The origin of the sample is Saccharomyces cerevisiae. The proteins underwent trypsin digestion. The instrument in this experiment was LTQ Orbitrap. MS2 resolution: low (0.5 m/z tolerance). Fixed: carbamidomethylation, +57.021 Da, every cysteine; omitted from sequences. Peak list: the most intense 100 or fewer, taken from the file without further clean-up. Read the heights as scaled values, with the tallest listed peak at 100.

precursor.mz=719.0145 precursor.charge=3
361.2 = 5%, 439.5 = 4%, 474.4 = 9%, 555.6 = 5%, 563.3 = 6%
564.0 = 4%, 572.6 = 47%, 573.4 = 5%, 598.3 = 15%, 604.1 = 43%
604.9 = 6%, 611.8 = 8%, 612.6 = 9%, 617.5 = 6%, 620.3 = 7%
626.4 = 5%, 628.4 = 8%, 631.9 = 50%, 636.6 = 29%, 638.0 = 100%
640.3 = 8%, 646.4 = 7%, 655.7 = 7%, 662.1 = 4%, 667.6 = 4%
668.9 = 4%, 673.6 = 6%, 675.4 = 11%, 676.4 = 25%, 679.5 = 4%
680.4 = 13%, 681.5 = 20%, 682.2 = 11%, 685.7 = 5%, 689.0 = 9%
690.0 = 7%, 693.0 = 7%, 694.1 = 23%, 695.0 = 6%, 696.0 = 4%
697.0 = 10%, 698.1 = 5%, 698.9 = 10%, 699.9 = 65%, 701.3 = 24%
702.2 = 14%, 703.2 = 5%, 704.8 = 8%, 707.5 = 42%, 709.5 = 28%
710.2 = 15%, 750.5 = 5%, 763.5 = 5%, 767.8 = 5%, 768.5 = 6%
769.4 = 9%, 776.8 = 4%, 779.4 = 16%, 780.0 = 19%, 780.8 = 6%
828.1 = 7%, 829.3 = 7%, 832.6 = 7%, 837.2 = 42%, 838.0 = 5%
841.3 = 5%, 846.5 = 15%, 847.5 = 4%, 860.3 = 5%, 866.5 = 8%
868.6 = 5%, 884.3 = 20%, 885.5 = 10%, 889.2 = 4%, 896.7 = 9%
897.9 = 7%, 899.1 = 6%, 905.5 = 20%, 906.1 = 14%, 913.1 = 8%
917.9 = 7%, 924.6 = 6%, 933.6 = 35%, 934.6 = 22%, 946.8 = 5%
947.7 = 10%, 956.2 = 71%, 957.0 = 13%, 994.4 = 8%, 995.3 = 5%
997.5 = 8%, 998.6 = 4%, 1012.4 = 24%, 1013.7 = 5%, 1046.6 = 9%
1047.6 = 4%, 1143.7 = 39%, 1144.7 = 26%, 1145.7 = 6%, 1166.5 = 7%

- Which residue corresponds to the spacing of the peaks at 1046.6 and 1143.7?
  The distance between the peaks is 97.1, which fits the residue mass of proline (P), 97.1.

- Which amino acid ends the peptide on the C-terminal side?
  Arginine (R).

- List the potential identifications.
  LMTHDGNDKPLSENEIWR (prob. 0.99)

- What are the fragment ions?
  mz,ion
361.2,y2
474.4,y3
846.5,y6
933.6,y7
1046.6,y8
1143.7,y9
572.6,y9++
636.6,y10++
694.1,y11++
779.4,y13++
837.2,y14++
905.5,y15++
604.1,y15+++
956.2,y16++
638.0,y16+++
681.5,y17+++
598.3,b5
769.4,b7
884.3,b8
1012.4,b9
611.8,b11++
847.5,y6 13C
885.5,b8 13C
934.6,y7 13C
1047.6,y8 13C
1144.7,y9 13C

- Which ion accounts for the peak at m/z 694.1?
  m/z 694.1: y11++, the last 11 residues (DKPLSENEIWR), charge 2+.

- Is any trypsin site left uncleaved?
  No, none.